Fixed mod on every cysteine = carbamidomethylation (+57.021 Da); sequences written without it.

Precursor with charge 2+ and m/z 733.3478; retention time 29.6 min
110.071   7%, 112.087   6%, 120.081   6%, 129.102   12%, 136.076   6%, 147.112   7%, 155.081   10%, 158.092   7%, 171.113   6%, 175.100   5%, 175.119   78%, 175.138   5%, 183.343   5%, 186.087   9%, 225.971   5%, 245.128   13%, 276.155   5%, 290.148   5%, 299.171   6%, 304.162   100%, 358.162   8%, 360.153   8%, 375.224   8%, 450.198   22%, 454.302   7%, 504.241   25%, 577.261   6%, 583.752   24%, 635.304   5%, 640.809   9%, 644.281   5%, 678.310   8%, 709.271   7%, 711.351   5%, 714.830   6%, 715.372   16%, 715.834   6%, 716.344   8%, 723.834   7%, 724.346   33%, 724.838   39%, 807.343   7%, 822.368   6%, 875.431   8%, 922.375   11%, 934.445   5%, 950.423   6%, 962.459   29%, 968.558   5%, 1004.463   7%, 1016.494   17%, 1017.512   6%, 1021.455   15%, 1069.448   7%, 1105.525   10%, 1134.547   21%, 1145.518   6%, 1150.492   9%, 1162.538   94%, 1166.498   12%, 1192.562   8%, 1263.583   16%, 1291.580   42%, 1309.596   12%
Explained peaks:
m/z 112.09: imm(R-NH3)
m/z 158.09: a2
m/z 175.12: y1
m/z 186.09: b2
m/z 299.17: b3
m/z 304.16: y2
m/z 450.20: b4
m/z 504.24: y4
m/z 640.81: y11^2
m/z 724.35: precursor-H2O^2
m/z 724.84: precursor-NH3^2
m/z 962.46: b9
m/z 1016.49: y9
m/z 1134.55: a11
m/z 1145.52: b11-NH3
m/z 1150.49: y10-NH3
m/z 1162.54: b11
m/z 1263.58: y11-NH3
m/z 1291.58: b12
Candidates, best first:
1) ANLEAQIAEAEER with a sodium ion in place of a proton (+21.982 Da) (unlocalised) (probable)
Neutral mass: 1464.681 Da

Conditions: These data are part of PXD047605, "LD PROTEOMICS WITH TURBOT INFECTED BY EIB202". Species sampled: Scophthalmus maximus. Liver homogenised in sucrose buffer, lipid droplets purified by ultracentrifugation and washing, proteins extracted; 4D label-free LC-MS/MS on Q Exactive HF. Sample details: material: liver lipid droplets; time: 48 hours post-injection; treatment: PBS injection (control). Peptides were produced with trypsin as the protease. These are HCD spectra acquired on Q Exactive HF.